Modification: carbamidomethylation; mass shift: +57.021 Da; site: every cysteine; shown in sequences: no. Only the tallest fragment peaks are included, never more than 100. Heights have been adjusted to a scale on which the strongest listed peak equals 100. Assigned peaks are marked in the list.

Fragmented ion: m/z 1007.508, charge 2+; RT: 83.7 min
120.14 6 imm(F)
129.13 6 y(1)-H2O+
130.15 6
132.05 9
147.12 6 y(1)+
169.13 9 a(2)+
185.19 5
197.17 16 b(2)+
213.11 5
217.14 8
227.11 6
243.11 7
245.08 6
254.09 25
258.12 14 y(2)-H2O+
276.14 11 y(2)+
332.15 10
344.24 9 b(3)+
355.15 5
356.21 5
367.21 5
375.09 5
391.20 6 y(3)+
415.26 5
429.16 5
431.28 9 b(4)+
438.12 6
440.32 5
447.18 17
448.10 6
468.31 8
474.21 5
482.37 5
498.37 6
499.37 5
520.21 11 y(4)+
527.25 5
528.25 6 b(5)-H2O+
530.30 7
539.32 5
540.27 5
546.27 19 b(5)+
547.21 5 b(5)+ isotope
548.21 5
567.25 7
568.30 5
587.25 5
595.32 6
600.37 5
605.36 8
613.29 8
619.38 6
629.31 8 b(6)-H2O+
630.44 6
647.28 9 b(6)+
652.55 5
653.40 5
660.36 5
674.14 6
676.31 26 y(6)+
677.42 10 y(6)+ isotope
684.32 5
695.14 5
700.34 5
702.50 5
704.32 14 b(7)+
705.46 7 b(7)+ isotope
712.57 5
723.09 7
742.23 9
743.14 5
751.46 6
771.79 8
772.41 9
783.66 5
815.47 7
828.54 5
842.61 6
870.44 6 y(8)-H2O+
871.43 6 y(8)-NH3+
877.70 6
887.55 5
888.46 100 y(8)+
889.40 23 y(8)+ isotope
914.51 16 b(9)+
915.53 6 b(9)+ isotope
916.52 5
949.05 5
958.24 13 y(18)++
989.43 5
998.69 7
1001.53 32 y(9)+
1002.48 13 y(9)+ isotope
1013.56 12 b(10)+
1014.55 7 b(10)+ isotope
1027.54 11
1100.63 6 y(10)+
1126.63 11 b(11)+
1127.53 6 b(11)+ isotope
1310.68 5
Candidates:
1. VPFSDTGPIVIPDGVEDEK, probability 99%
PTMs: none
Chemical formula: C90H140N20O32
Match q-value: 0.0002
Source protein: Glutathione-dependent formaldehyde dehydrogenase (N4G62_01635, A0ABU5LLC0)
Protein positions: 146-164
Neutral mass: 2013.001 Da
Order not shown by the fragments: P8-I9, P12-D13, G14-V15

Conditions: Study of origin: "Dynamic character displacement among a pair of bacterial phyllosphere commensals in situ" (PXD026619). Organisms in this study: Rhizobium sp. Leaf68 and Sphingomonas sp. Leaf257. Cleaved with trypsin. Mass spectrometer Orbitrap Fusion, fragmentation HCD. Fragment tolerance: 0.5 m/z.